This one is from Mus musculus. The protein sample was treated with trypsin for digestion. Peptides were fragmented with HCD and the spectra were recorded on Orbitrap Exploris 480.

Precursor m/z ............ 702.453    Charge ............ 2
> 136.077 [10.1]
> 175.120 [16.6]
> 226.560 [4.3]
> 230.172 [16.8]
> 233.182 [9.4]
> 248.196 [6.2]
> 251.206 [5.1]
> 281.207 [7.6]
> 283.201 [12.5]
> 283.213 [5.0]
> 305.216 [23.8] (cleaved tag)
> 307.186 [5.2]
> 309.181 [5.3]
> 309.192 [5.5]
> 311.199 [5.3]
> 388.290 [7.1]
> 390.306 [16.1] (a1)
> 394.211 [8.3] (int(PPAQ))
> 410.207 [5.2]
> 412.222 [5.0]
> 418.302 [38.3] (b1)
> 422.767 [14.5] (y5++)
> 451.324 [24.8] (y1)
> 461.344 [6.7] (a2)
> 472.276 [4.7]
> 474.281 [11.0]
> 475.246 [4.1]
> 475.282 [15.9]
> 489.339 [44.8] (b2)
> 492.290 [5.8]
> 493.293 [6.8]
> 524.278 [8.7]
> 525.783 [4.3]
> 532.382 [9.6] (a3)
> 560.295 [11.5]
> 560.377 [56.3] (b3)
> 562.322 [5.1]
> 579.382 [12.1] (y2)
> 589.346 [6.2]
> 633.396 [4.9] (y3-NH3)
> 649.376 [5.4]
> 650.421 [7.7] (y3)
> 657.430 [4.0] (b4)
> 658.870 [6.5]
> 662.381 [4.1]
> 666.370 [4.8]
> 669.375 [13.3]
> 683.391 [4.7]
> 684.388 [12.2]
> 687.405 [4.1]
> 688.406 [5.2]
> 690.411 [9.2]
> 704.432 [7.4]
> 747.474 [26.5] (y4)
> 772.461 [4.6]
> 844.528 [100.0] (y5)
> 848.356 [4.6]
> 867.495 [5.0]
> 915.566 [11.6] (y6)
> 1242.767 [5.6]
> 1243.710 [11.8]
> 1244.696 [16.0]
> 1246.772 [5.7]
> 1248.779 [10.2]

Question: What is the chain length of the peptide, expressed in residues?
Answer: Peptide length = 8 residues.

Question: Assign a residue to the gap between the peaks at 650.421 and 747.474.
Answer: Observed 97.053, residue mass 97.053, matched to proline (P).

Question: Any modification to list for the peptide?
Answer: Yes, the peptide is modified: a TMTpro tag on the N-terminus and a TMTpro tag on K8.

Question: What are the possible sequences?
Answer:
#1 (tmtpro)-LAAPPAQK(tmtpro) (very strong, 99%)